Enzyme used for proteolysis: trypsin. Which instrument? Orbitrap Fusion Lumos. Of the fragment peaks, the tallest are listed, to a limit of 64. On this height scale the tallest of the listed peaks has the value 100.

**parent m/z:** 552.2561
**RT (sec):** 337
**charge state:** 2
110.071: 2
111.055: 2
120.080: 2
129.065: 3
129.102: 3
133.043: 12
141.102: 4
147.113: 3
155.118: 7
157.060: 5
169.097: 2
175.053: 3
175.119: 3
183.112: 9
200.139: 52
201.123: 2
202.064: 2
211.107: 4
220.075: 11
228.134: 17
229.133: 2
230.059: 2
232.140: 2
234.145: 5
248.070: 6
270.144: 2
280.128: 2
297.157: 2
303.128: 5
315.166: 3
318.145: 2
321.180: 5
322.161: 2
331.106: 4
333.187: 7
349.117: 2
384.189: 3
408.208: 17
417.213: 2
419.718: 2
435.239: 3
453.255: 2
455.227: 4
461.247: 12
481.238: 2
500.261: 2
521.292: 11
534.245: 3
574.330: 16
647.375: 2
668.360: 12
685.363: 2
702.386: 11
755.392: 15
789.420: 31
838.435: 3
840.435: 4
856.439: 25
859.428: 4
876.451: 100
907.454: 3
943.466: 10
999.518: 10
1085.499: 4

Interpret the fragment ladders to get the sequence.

The 2+ precursor at m/z 552.2561 corresponds to a neutral mass of 1102.498 Da.

y-ion series, C-terminus onward, starting at 19.018 (water plus a proton):
y1 147.113: +128.095 = K
y2 234.145: +87.032 = S
y3 321.180: +87.035 = S
y4 408.208: +87.028 = S
y5 521.292: +113.084 = L/I
y6 668.360: +147.068 = F
y7 755.392: +87.032 = S
y8 856.439: +101.047 = T
y9 943.466: +87.027 = S
Taking the last y ion from MH+ leaves 160.04 = C(+57.02)

From the N-terminus, the b series, with one proton (1.007) as its origin:
b2 248.070: +247.063 = a gap, perhaps C(+57.02) + S
b3 349.117: +101.047 = T

Peptide: C[Carbamidomethyl]STSFISSSK | calculated mass: 1102.496 Da. The mass differences alone cannot distinguish L from I.

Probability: 0.99
Ions assigned:
120.08 → immonium F
129.10 → y1-H2O
133.04 → a1
147.11 → y1
220.08 → a2
230.06 → b2-H2O
234.15 → y2
248.07 → b2
321.18 → y3
331.11 → b3-H2O
349.12 → b3
408.21 → y4
419.72 → y8-H2O^2+
521.29 → y5
668.36 → y6
755.39 → y7
838.44 → y8-H2O
856.44 → y8
943.47 → y9